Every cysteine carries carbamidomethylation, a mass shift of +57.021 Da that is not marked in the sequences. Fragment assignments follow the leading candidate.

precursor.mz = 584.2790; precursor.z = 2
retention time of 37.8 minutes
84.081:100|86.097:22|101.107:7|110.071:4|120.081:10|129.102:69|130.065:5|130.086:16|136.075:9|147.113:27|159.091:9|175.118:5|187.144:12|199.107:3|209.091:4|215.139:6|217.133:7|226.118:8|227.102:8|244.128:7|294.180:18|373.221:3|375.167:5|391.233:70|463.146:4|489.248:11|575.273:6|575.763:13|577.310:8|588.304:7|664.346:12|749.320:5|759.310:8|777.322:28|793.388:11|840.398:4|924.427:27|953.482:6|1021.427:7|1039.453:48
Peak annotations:
84.081 → immonium K-NH3
101.107 → a1+
120.081 → immonium F
129.102 → y1-H2O+
130.086 → y1-NH3+
147.113 → y1+
159.091 → immonium W
226.118 → b2-H2O+
227.102 → b2-NH3+
244.128 → b2+
294.180 → y2+
373.221 → y3-H2O+
375.167 → b3+
391.233 → y3+
463.146 → internal DMES
575.273 → p-H2O++
575.763 → p-NH3++
577.310 → y4+
664.346 → y5+
759.310 → b6-H2O+
777.322 → b6+
793.388 → y6+
924.427 → y7+
1039.453 → y8+
Plausible peptides:
#1 KDMESWPFK: 99%
Modifications: none
Formula: C54H78N12O15S
Mass error: +0.4 ppm
Explained intensity: 82%
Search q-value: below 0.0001
Protein match: non-chaperonin molecular chaperone ATPase (SMACR_04972, A0A8S8ZGD3)
Position in protein: 155-163
Observed mass: 1166.543 Da

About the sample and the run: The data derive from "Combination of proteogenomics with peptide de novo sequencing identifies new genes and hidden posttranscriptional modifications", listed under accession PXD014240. Species of origin: Sordaria macrospora. Conditions of this sample: strain: R19027 (wild type); genotype: wild type; genome: PRJNA391581; material: mycelium; time: 7 days; medium: BMM liquid medium; method: trypsin digestion, pH 8. Proteolysis was carried out with trypsin.